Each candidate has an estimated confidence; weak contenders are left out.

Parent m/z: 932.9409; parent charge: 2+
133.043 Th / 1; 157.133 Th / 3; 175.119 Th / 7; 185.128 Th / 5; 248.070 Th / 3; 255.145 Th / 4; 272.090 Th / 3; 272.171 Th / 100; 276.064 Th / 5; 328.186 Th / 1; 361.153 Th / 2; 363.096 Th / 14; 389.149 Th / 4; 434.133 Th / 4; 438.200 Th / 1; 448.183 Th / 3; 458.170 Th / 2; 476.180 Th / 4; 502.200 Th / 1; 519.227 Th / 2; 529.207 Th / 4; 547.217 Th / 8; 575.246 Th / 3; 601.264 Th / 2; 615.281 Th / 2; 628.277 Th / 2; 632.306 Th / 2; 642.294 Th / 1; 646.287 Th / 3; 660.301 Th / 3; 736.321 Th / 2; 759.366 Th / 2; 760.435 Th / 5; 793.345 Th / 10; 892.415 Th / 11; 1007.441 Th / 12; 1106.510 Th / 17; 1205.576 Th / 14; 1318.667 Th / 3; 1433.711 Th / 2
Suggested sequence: LASC(cam)DIVVDVGGEYDPR - secure
Modifications: carbamidomethylation on C4; Chemical formula: C79H125N21O29S; Monoisotopic mass: 1863.8673 Da; Precursor error: -0.0 ppm; Backbone bonds with an ion: 10 of 16; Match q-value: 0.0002; Neutral mass: 1863.867 Da; Stretches of unproven order: L1-A2, S3-D5, G12-D15
Marked peaks:
C(cam) immonium	133.043
a2	157.133
y1	175.119
b2	185.128
int(SC(cam))	248.070
y2-NH3	255.145
y2	272.171
int(C(cam)D)	276.064
int(DIV)	328.186
int(SC(cam)D)	363.096
int(C(cam)DI)	389.149
int(ASC(cam)D)	434.133
y8-NH3²⁺	438.200
int(SC(cam)DI)	476.180
b5-H2O	529.207
b5	547.217
a6	632.306
b6-H2O	642.294
b6	660.301
y6	736.321
b7	759.366
y7	793.345
y8	892.415
y9	1007.441
y10	1106.510
y11	1205.576
y12	1318.667

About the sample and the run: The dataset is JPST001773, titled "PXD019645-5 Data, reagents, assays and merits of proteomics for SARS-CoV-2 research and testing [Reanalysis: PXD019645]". The digestion used trypsin. The data come from Orbitrap Fusion Lumos.